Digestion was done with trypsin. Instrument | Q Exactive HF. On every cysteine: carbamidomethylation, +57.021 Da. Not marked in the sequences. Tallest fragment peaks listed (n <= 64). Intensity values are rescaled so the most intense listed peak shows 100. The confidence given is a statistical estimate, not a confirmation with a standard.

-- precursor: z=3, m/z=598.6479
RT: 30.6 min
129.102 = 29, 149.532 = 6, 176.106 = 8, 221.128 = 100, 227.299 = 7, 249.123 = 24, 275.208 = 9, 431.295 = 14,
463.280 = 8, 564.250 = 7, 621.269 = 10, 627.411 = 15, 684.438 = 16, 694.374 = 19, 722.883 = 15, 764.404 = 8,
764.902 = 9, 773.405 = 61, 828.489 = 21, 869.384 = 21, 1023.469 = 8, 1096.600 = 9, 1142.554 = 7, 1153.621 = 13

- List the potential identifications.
  TFTGPHGGGGPGSGPVGVKK (prob. 99%)

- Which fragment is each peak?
  129.102,y1-H2O
221.128,a2
249.123,b2
275.208,y2
431.295,y4
463.280,y10++
627.411,y6
684.438,y7
694.374,y16++
722.883,y17++
764.404,y18-H2O++
764.902,y18-NH3++
773.405,y18++
828.489,y9
869.384,b10
1023.469,b12
1096.600,y13
1153.621,y14

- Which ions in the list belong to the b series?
  b2, b10 and b12.

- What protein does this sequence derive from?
  Probable glycine dehydrogenase (decarboxylating) subunit 2 (gcvPB, A0ABM5LYY3), residues 274 to 293.